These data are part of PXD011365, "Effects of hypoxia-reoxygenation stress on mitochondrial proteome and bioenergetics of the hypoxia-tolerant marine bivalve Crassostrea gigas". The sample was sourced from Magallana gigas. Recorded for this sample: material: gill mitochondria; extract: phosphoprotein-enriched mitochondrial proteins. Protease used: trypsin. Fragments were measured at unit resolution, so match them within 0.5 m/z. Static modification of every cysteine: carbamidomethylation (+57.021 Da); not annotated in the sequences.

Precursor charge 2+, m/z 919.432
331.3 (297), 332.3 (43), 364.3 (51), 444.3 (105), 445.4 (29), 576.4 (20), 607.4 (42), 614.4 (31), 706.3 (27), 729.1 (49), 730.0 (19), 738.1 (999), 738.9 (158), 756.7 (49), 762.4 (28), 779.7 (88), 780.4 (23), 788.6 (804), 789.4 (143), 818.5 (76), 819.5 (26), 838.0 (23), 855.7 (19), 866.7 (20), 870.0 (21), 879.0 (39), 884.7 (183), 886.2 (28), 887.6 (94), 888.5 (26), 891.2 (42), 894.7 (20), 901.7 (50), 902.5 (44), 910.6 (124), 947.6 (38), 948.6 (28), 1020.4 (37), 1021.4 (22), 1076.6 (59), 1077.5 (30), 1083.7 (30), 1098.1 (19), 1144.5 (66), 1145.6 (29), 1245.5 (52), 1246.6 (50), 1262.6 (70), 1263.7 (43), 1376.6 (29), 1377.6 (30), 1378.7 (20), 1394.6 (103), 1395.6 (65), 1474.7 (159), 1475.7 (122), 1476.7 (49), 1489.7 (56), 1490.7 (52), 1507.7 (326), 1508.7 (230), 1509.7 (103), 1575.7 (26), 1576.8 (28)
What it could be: {"YVTPDGEEEGM(+15.99)GIIPSK": "99%"}
Mods: oxidation on M11 | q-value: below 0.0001 | Precursor neutral mass: 1836.849 Da | Residues whose order the peaks leave open: P4-D5, G6-E7, G10-M11, G12-I13, P15-K17
Peak assignments: 331.3 y3, 364.3 b3, 444.3 y4, 445.4 y4 iso1, 576.4 b5, 614.4 y6, 738.1 y14^2, 762.4 b7, 779.7 y15-18^2, 788.6 y15^2, 818.5 y8, 819.5 y8 iso1, 838.0 y16^2, 910.6 parent-18^2, 947.6 y9, 948.6 y9 iso1, 1020.4 b9, 1021.4 b9 iso1, 1076.6 y10, 1245.5 y12-17, 1246.6 y12-17 iso1, 1262.6 y12, 1376.6 b13-18, 1394.6 b13, 1395.6 b13 iso1, 1474.7 y14, 1475.7 y14 iso1, 1489.7 b14-18, 1507.7 b14, 1508.7 b14 iso1, 1575.7 y15, 1576.8 a15